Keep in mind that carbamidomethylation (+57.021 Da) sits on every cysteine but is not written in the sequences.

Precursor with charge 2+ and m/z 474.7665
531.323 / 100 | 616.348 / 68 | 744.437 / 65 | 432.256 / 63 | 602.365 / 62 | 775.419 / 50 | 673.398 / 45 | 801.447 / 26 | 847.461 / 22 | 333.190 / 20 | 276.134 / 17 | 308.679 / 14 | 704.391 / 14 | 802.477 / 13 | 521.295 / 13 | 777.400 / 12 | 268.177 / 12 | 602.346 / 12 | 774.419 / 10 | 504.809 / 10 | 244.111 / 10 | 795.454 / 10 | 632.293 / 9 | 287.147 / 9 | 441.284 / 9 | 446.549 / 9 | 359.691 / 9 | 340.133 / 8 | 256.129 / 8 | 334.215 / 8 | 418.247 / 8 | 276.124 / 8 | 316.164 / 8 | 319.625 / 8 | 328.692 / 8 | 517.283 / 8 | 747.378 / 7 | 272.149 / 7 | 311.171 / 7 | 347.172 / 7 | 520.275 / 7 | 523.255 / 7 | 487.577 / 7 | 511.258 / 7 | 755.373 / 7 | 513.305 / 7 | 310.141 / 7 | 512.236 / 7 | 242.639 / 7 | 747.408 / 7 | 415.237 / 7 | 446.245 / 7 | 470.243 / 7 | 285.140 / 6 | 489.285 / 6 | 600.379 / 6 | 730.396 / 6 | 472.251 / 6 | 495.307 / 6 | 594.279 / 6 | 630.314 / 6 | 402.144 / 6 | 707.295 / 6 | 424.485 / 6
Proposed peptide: FGAAAVVTGR
ID confidence: confident
Chemical formula: C42H69N13O12 | Explained intensity: 54% | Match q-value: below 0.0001 | Measured neutral mass: 947.518 Da | Residues whose order the peaks leave open: T8-G9
What each peak is: 276.134: b_3, 316.164: y_3-NH3, 328.692: y_7-NH3²⁺, 333.190: y_3, 347.172: b_4, 415.237: y_4-NH3, 432.256: y_4, 489.285: a_6, 513.305: y_5-H2O, 517.283: b_6, 531.323: y_5, 602.365: y_6, 616.348: b_7, 673.398: y_7, 744.437: y_8, 774.419: b_9, 801.447: y_9

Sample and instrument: The origin of the sample is Caulobacter vibrioides NA1000. Recorded for this sample: strain: NA1000; material: whole cells. Digested with trypsin. Run on timsTOF Pro.